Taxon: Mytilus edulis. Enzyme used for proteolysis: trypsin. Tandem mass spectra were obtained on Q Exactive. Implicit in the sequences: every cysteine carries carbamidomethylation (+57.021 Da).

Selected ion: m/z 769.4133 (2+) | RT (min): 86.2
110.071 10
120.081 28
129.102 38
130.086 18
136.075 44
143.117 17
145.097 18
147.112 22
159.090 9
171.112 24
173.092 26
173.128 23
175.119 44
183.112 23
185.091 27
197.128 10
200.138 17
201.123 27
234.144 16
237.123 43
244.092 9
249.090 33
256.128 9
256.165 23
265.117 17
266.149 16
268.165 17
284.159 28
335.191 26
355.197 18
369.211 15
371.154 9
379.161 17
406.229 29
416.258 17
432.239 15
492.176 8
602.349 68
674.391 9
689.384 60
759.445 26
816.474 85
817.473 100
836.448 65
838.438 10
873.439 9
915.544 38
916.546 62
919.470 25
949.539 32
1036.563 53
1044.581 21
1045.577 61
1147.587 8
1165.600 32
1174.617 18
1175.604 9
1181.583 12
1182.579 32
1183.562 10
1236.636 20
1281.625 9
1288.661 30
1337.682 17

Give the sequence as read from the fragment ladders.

Precursor m/z 769.4133 at 2+ works out to 1536.812 Da neutral mass.

The y ions, taken from the C-terminus, build up from water plus a proton (19.018):
y1 147.112: +128.094 = K
y2 234.144: +87.032 = S
y3 335.191: +101.047 = T
y4 406.229: +71.038 = A
y6 602.349: +196.120 = perhaps P + V (order unknown)
y7 689.384: +87.035 = S
y8 836.448: +147.064 = F
y9 949.539: +113.091 = L/I
y10 1036.563: +87.024 = S
y11 1165.600: +129.037 = E
y12 1236.636: +71.036 = A
y13 1337.682: +101.046 = T
Spacing between the final y ion and MH+: 200.14 = a gap, left open

That gives {200.14}TAESLFS{196.120}ATSK; these steps do not settle the rest. Mass does not tell L from I, so L stands for either.

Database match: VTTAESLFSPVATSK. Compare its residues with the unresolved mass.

The gap of 200.14 is VT, calculated 200.116.
The gap of 196.120 is PV, calculated 196.121.
Its calculated mass is 1536.804 Da, and the precursor gives 1536.812.

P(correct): 90%
Ions assigned:
120.081	immonium F
129.102	y1-H2O
130.086	y1-NH3
147.112	y1
173.128	a2
183.112	b2-H2O
201.123	b2
234.144	y2
268.165	int(PVA)
284.159	b3-H2O
335.191	y3
355.197	b4-H2O
369.211	int(PVAT)
406.229	y4
602.349	y6
689.384	y7
836.448	y8
949.539	y9
1036.563	y10
1147.587	y11-H2O
1165.600	y11
1236.636	y12
1337.682	y13
Likely also present: M(ox)TNEEVGPFVAGLR (2+), giving y1 175.119, b2 249.090, y4 416.258, b4 492.176, y7 759.445, y8 816.474, y9 915.544, y10 1044.581